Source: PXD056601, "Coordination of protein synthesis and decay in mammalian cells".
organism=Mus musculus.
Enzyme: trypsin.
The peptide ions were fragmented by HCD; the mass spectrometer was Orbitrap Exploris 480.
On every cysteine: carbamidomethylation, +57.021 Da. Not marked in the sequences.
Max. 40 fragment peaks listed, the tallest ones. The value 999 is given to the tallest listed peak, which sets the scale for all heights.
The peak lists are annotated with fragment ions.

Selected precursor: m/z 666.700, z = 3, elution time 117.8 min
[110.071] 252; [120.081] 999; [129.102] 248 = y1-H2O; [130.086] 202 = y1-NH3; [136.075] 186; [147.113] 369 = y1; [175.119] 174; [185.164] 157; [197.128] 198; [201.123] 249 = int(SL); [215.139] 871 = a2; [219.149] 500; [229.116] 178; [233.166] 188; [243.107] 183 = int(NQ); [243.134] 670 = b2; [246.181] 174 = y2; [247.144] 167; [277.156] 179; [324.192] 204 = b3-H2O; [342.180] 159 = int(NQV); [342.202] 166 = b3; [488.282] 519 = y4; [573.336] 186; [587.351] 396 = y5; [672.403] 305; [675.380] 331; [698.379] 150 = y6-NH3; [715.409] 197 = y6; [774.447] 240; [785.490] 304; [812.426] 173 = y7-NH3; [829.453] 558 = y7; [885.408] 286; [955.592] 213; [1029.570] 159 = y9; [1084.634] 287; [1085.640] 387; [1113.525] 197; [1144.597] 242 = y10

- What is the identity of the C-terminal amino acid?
  It is lysine (K).

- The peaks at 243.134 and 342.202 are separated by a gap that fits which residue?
  The distance between the peaks is 99.068, which fits the residue mass of valine (V), 99.068.

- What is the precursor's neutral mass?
  The calculation (m/z − 1.00728) × 3 returns 1997.078 Da.

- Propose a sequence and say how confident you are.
  #1 ELVLTGLQDSLNQVNQVK, probability 0.99

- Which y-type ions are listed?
  y1, y2, y4, y5, y6, y7, y9 and y10.